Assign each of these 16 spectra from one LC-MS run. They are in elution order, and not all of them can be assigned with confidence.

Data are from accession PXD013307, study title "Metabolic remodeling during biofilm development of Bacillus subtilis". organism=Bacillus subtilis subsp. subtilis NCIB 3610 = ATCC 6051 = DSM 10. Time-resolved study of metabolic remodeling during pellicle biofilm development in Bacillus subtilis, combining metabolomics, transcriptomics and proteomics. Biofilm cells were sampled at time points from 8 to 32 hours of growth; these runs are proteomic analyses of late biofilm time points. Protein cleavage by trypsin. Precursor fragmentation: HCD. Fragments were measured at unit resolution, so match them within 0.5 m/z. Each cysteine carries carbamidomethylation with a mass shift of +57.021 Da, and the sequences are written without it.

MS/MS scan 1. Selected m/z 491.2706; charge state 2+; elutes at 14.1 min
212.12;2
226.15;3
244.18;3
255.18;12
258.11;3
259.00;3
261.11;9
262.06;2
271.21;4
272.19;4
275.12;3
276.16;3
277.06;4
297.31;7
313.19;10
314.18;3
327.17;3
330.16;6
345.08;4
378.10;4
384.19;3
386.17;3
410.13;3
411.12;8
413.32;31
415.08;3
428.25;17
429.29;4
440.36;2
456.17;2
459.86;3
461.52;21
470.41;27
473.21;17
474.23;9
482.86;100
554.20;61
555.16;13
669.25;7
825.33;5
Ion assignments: nothing assigned
Sequences that fit: none found

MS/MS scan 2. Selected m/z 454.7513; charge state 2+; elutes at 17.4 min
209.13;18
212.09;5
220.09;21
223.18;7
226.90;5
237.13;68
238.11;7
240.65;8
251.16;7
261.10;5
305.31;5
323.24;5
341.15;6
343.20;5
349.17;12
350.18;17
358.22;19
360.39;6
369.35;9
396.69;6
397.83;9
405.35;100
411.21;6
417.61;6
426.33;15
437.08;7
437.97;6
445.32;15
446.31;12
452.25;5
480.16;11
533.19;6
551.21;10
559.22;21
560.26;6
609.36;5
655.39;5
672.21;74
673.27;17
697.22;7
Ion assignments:
y2 261.10
y3 358.22
y4 445.32
y4 2+ 223.18
y5 559.22
y6 672.21
y7 2+ 405.35
b2 237.13
b3 350.18
b5 551.21
y3-NH3 341.15
y6-NH3 655.39
b2-NH3 220.09
b5-H2O 533.19
a2 209.13
y5 isotope 560.26
y6 isotope 673.27
Sequences that fit:
1. VHINSPNK [firm]
PTMs: none; Theoretical neutral mass: 907.4876 Da; Error: +0.5 ppm; Protein: Guanosine import ATP-binding protein NupO (nupO, O05253); Organism: Bacillus subtilis

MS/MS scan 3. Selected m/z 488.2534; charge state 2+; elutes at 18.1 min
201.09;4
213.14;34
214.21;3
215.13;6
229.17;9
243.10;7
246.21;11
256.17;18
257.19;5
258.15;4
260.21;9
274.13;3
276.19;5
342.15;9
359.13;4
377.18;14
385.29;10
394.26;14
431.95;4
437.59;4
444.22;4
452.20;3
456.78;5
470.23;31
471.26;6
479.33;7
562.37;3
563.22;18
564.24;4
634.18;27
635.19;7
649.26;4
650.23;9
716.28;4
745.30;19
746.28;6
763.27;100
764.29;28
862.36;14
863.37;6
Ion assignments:
y2 276.19
y3 377.18
y5 563.22
y6 634.18
y7 763.27
y8 862.36
b2 213.14
b3 342.15
b5 470.23
y3-H2O 359.13
y7-H2O 745.30
b5-H2O 452.20
precursor-H2O 2+ 479.33
b5 isotope 471.26
y5 isotope 564.24
y6 isotope 635.19
y7 isotope 764.29
y8 isotope 863.37
Sequences that fit:
1. LVEAGETEK [firm]
PTMs: none; Theoretical neutral mass: 974.4920 Da; Error: +0.2 ppm; Protein: TPR repeat-containing protein YpiA (ypiA, P54389); Organism: Bacillus subtilis

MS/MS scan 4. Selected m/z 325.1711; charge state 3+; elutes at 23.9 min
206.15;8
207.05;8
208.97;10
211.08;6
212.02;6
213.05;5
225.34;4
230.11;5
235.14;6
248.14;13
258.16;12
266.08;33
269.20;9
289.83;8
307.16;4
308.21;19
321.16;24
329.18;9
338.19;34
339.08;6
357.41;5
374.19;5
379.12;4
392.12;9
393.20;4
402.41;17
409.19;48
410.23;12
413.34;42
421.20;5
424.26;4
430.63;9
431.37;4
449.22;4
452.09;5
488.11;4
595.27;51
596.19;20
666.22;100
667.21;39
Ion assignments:
y2 338.19
y3 409.19
y4 595.27
y5 666.22
y6 2+ 402.41
y7 2+ 430.63
b3 308.21
b4 379.12
y2-NH3 321.16
y3-NH3 392.12
y3 isotope 410.23
y4 isotope 596.19
y5 isotope 667.21
Sequences that fit:
1. LGHAWAYR [firm]
PTMs: none; Theoretical neutral mass: 972.4930 Da; Error: -1.6 ppm; Protein: Polyketide synthase PksM (pksM, P40872); Organism: Bacillus subtilis

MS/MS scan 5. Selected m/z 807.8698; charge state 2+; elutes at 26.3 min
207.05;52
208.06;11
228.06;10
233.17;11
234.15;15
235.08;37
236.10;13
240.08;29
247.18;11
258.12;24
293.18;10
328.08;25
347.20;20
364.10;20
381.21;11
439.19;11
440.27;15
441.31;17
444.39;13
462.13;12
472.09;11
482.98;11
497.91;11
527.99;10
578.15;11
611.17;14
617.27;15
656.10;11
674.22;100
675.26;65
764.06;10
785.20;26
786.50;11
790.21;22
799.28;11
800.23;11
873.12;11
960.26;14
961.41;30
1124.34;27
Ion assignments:
y2 234.15
y3 347.20
y4 462.13
y6 674.22
y9 960.26
b2 235.08
b3 364.10
a2 207.05
Sequences that fit:
1. AYEQYSAQPDDLSK [firm]
PTMs: none; Theoretical neutral mass: 1613.7209 Da; Error: +2.5 ppm; Protein: NAD-dependent malic enzyme 3 (malS, O34389); Organism: Bacillus subtilis

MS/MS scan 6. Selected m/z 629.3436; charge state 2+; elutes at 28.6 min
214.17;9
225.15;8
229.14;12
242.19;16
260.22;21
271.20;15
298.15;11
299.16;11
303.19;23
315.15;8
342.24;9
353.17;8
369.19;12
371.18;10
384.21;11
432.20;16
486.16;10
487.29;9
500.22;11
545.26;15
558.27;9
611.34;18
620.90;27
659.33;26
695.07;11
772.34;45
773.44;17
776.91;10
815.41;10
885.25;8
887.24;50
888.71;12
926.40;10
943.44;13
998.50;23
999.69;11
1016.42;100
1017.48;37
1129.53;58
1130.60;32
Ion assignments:
y3 303.19
y4 432.20
y5 545.26
y6 659.33
y7 772.34
y8 887.24
y9 1016.42
y10 1129.53
b2 242.19
b3 371.18
b4 486.16
b2-NH3 225.15
b3-H2O 353.17
a2 214.17
y9-H2O or a9 998.50
y7 isotope 773.44
y9 isotope 1017.48
y10 isotope 1130.60
Sequences that fit:
1. KIEDLNIEAGR [firm]
PTMs: none; Theoretical neutral mass: 1256.6725 Da; Error: +0.1 ppm; Protein: Probable endonuclease 4 (nfo, P54476); Organism: Bacillus subtilis

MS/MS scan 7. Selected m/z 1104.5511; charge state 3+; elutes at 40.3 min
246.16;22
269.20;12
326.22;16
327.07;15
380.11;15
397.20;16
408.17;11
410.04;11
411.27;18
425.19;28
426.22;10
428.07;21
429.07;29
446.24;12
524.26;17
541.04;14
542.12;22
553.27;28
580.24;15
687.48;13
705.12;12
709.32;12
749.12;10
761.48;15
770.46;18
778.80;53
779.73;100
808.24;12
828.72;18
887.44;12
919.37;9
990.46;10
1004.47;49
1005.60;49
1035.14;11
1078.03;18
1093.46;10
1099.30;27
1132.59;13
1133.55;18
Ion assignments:
y2 246.16
y5 580.24
y6 709.32
y7 808.24
y9 1004.47
y10 1132.59
y15 2+ 778.80
b4 446.24
b13 2+ 779.73
b4-H2O 428.07
b4-NH3 429.07
b5-NH3 542.12
y16 2+ or b14 2+ 828.72
Sequences that fit:
1. QTDTIYFTSHM[Oxidation]DTVVPGNGVKPVVENGYVK [good]
PTMs: oxidation on M11; Theoretical neutral mass: 3310.6180 Da; Error: +4.1 ppm; Protein: Uncharacterized protein YqjE (yqjE, P54542); Organism: Bacillus subtilis

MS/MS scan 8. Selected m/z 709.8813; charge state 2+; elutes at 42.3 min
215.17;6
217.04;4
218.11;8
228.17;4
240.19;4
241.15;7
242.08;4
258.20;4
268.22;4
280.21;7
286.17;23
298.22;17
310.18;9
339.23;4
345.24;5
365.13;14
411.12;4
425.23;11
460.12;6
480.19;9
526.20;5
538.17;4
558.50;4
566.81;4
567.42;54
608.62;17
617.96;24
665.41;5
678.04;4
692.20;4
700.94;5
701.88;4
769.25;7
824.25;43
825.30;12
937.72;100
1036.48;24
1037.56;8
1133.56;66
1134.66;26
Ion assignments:
y2 218.11
y4 480.19
y7 824.25
y9 1036.48
y10 1133.56
y10 2+ 567.42
y11 2+ 617.96
b3 286.17
y6-NH3 692.20
y12-H2O 2+ 665.41
b3-H2O 268.22
a3 258.20
y3 or b4-H2O 365.13
precursor-H2O 2+ 700.94
y7 isotope 825.30
y9 isotope 1037.56
y10 isotope 1134.66
Sequences that fit:
1. AITPVIDTQDFAK [firm]
PTMs: none; Theoretical neutral mass: 1417.7453 Da; Error: +1.9 ppm; Protein: Uncharacterized protein YrpD (yrpD, O05411); Organism: Bacillus subtilis

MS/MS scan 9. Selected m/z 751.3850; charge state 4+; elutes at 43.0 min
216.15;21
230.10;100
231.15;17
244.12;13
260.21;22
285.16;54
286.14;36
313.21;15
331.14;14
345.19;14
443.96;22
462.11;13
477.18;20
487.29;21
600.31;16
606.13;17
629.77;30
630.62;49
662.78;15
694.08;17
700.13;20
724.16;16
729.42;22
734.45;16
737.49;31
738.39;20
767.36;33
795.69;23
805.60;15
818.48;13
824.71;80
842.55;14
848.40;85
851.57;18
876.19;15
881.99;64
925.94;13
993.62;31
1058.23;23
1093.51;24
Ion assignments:
y2 260.21
y4 487.29
y4 2+ 244.12
y5 600.31
y6 737.49
y12 2+ 694.08
y17 3+ 662.78
y19 2+ 1093.51
y19 3+ 729.42
b3 230.10
b5 462.11
b9 818.48
Sequences that fit:
1. GGDMTAGDIAEHFNISKPSISHHLNILK [good]
PTMs: none; Theoretical neutral mass: 3001.5080 Da; Error: +1.0 ppm; Protein: Transcriptional repressor SdpR (sdpR, O32242); Organism: Bacillus subtilis

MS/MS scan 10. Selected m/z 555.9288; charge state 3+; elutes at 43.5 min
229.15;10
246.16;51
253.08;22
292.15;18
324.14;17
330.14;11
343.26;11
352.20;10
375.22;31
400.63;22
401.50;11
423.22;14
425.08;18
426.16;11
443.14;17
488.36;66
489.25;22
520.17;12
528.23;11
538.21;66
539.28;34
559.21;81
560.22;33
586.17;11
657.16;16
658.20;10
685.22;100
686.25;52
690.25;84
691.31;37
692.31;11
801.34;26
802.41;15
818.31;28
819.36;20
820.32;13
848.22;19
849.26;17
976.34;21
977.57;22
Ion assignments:
y2 246.16
y3 375.22
y4 488.36
y5 559.21
y6 690.25
y7 818.31
b2 253.08
b3 324.14
b4 423.22
b5 538.21
b6 685.22
b6 2+ 343.26
b7 848.22
b7 2+ 425.08
b8 976.34
y2-NH3 229.15
b5-H2O 520.17
y4 isotope 489.25
y5 isotope 560.22
b6 isotope 686.25
y6 isotope 691.31
Sequences that fit:
1. HDAVDFYQMAIEAR [firm]
PTMs: none; Theoretical neutral mass: 1664.7617 Da; Error: +1.7 ppm; Protein: Rap phosphatase (rapP, R9RWQ9); Organism: Bacillus subtilis

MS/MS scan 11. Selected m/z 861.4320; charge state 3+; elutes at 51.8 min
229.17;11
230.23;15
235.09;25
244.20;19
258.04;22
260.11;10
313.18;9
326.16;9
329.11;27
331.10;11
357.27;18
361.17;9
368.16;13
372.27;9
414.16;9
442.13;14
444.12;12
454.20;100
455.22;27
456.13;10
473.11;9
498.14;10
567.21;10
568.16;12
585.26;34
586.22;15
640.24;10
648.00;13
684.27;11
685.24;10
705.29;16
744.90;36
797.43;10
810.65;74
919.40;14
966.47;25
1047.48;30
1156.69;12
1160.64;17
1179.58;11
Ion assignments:
y2 260.11
y3 357.27
y4 454.20
y5 585.26
y6 684.27
y7 797.43
y10 1156.69
y22 2+ 1160.64
y5-H2O 567.21
y5-NH3 568.16
a2 235.09
y4 isotope 455.22
y5 isotope 586.22
Sequences that fit:
1. VYGTNLTGNYANSANMNLVMPPIK [good]
PTMs: none; Theoretical neutral mass: 2581.2669 Da; Error: +2.8 ppm; Protein: Bacillopeptidase F (bpr, P16397); Organism: Bacillus subtilis

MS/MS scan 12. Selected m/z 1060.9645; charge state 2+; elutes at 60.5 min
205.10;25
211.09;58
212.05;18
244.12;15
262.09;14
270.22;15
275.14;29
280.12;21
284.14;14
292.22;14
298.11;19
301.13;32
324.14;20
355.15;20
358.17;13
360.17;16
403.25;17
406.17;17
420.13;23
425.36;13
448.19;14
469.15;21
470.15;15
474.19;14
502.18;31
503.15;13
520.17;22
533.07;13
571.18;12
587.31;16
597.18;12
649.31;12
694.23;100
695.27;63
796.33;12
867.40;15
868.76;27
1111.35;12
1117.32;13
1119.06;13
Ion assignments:
y3 469.15
y4 597.18
y5 694.23
b2 244.12
b3 301.13
b4 448.19
a4 420.13
Sequences that fit:
1. WGGFIEEADCFDPQFFR [good]
PTMs: only the fixed ones; Theoretical neutral mass: 2119.9098 Da; Error: +2.2 ppm; Protein: Polyketide synthase PksM (pksM, P40872); Organism: Bacillus subtilis

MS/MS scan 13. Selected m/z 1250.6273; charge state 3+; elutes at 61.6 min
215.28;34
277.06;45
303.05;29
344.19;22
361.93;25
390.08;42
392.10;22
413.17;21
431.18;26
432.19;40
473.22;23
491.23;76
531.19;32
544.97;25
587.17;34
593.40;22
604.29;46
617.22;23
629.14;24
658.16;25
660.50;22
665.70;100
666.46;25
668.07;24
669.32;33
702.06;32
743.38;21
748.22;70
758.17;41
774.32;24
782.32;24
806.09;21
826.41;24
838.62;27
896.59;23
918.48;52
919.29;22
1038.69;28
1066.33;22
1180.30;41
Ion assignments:
y3 303.05
y4 432.19
y5 531.19
y8 918.48
y16 2+ 838.62
b2 215.28
b3 361.93
b4 491.23
b5 604.29
b3-H2O 344.19
b4-H2O 473.22
y8 isotope 919.29
Sequences that fit:
1. DVFELTAEDIKPFDAVVNAFGAAPGQEHLHVEAGR [good]
PTMs: none; Theoretical neutral mass: 3748.8485 Da; Error: +3.1 ppm; Protein: Uncharacterized protein YwnB (ywnB, P71037); Organism: Bacillus subtilis

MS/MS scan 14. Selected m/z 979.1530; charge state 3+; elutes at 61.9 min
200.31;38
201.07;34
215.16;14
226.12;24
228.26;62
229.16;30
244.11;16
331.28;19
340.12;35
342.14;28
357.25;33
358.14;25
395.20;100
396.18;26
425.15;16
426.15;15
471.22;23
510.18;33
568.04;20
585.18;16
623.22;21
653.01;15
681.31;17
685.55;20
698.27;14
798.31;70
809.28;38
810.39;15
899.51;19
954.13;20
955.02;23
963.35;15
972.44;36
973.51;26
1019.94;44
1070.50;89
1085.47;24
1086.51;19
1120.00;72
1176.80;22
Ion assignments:
y3 395.20
y4 510.18
y5 623.22
y6 809.28
y7 972.44
y8 1085.47
y10 2+ 685.55
y12 2+ 798.31
y15 2+ 963.35
y16 2+ 1019.94
y17 2+ 1070.50
y18 2+ 1120.00
b2 228.26
b3 357.25
b4 471.22
b5 585.18
b6 698.27
y2-NH3 215.16
y15-H2O 2+ 954.13
b3-NH3 340.12
b6-NH3 681.31
a2 200.31
y3 isotope 396.18
y6 isotope 810.39
y7 isotope 973.51
y8 isotope 1086.51
Sequences that fit:
1. NIENNLVTLQSDPQHFLYWIDYGR [firm]
PTMs: none; Theoretical neutral mass: 2934.4301 Da; Error: +2.4 ppm; Protein: ESX secretion system protein YukC (yukC, P71070); Organism: Bacillus subtilis

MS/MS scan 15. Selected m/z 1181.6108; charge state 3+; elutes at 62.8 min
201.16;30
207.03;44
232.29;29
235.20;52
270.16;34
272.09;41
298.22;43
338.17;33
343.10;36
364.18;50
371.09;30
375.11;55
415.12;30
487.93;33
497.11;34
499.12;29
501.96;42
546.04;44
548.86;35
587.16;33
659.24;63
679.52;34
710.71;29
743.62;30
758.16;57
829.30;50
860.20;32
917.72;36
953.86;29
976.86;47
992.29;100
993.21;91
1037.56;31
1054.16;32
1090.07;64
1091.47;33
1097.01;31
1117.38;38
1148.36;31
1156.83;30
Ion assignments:
y3 375.11
y5 546.04
y6 659.24
y7 758.16
y8 829.30
y9 992.29
y10 1091.47
b3 364.18
a2 207.03
y4-NH3 or y8 2+ 415.12
Sequences that fit:
1. AYEAGAFEAILLRDGVVTEGTSSNVYAVINGTVR [good]
PTMs: none; Theoretical neutral mass: 3541.8053 Da; Error: +1.5 ppm; Protein: D-alanine aminotransferase (dat, O07597); Organism: Bacillus subtilis

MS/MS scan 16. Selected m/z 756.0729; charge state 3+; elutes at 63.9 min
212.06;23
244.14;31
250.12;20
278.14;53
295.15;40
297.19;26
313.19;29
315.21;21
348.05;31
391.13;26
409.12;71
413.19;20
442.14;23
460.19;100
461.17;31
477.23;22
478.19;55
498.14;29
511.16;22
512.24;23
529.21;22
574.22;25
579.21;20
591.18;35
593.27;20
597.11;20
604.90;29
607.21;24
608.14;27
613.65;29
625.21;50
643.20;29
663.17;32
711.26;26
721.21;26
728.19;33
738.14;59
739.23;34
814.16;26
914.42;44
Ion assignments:
y8 914.42
y11 2+ 613.65
b2 244.14
y11-H2O 2+ 604.90
Sequences that fit:
1. DQGLMVLGIIPNTPAEDLELK [good]
PTMs: none; Theoretical neutral mass: 2265.1926 Da; Error: +1.9 ppm; Protein: Cell division topological determinant MinJ (minJ, O34375); Organism: Bacillus subtilis